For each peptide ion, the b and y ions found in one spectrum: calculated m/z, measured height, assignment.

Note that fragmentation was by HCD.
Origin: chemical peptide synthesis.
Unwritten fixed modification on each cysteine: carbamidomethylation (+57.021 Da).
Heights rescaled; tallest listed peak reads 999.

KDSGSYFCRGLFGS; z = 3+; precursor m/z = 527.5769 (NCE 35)
106.050  999 [y1],
163.071  749 [y2],
244.129  225 [b2],
310.140  150 [y3],
331.161  62 [b3],
388.183  37 [b4],
475.215  125 [b5],
551.243  87 [b9^2],
579.753  325 [b10^2],
636.296  612 [b11^2],
638.278  212 [b6],
709.830  175 [b12^2],
738.340  75 [b13^2],
785.346  25 [b7],
796.377  175 [y7],
943.445  50 [y8],
1158.500  12 [b10]

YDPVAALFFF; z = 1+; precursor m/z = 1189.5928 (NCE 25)
279.098  10 [b2],
313.155  90 [y2],
376.150  40 [b3],
460.223  40 [y3],
475.219  70 [b4],
546.256  210 [b5],
573.307  20 [y4],
617.293  809 [b6],
644.344  20 [y5],
715.381  30 [y6],
730.377  999 [b7],
877.445  889 [b8],
911.503  140 [y8],
1024.514  320 [b9]

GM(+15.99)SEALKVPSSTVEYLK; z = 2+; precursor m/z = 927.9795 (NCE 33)
147.113  150 [y1],
205.064  30 [b2],
260.197  110 [y2],
292.096  110 [b3],
423.260  130 [y3],
492.176  50 [b5],
552.303  60 [y4],
605.260  100 [b6],
651.371  40 [y5],
716.853  50 [b14^2],
733.355  50 [b7],
825.951  40 [y15^2],
832.423  340 [b8],
1023.536  999 [y9],
1122.604  340 [y10],
1250.699  190 [y11],
1363.783  60 [y12],
1432.699  50 [b14]

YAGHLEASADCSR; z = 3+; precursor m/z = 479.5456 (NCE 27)
175.119  50 [y1],
211.594  40 [y3^2],
235.108  140 [b2],
262.151  130 [y2],
269.108  100 [y4^2],
271.640  10 [b5^2],
304.626  120 [y5^2],
336.161  170 [b6^2],
348.142  90 [y6^2],
371.680  90 [b7^2],
383.661  20 [y7^2],
415.196  70 [b8^2],
422.182  519 [y3],
429.188  120 [b4],
450.714  20 [b9^2],
537.209  999 [y4],
542.272  220 [b5],
573.254  130 [y10^2],
601.765  350 [y11^2],
608.246  579 [y5],
637.283  669 [y12^2],
671.315  170 [b6],
695.278  380 [y6],
742.352  190 [b7],
766.315  240 [y7],
829.384  110 [b8],
895.357  140 [y8],
900.421  10 [b9],
1008.441  120 [y9]

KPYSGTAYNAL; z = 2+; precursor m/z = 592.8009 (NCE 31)
132.102  260 [y1],
203.139  330 [y2],
226.155  50 [b2],
317.182  50 [y3],
389.218  70 [b3],
434.714  30 [b8^2],
476.250  50 [b4],
491.735  60 [b9^2],
527.254  120 [b10^2],
533.272  30 [b5],
634.320  120 [b6],
705.357  999 [b7],
868.420  659 [b8],
982.463  579 [b9],
1053.500  210 [b10]

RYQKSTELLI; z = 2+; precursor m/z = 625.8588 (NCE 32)
132.102  175 [y1],
245.186  438 [y2],
320.172  88 [b2],
382.706  53 [b6^2],
447.227  333 [b7^2],
448.230  666 [b3],
503.769  999 [b8^2],
560.311  526 [b9^2],
576.325  368 [b4],
663.357  193 [b5],
764.405  123 [b6],
803.487  18 [y7],
893.448  841 [b7],
1006.532  719 [b8],
1119.616  123 [b9]

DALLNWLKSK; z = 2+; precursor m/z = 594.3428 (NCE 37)
147.113  120 [y1],
187.071  999 [b2],
234.145  470 [y2],
300.155  809 [b3],
362.240  599 [y3],
388.227  30 [y6^2],
413.239  70 [b4],
444.769  70 [y7^2],
475.324  360 [y4],
501.311  70 [y8^2],
536.829  20 [y9^2],
661.403  320 [y5],
713.362  40 [b6],
775.446  719 [y6],
888.530  519 [y7],
1001.614  110 [y8]